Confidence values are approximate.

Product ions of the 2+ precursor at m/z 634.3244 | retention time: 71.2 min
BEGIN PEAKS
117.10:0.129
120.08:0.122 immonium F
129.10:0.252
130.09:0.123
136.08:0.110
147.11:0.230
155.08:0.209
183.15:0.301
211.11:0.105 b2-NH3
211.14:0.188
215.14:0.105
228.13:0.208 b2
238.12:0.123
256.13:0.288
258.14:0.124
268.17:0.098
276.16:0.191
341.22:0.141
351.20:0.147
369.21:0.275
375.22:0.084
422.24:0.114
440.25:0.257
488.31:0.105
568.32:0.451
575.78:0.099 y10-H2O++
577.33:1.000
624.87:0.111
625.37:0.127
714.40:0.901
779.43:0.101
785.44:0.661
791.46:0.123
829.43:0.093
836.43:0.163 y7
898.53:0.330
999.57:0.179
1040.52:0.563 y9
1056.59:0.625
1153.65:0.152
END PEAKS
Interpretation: VQGFSDFQIAR
Certainty: 60%
Other contenders: NILSNEGVYMK (5%); other (35%)
Another sequence also explains some of the peaks.
Further peaks fit a co-eluting peptide: LPGTLAPELVEK, charge 2, m/z 633.87; its peaks: 147.11 (y1), 211.14 (b2), 268.17 (b3), 276.16 (y2), 369.21 (b4), 375.22 (y3), 488.31 (y4), 714.40 (y6), 779.43 (b8), 785.44 (y7), 898.53 (y8), 999.57 (y9), 1056.59 (y10), 1153.65 (y11)

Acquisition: The peptides result from digestion with trypsin. Instrument used: Orbitrap Exploris 480. Fragmentation used: HCD.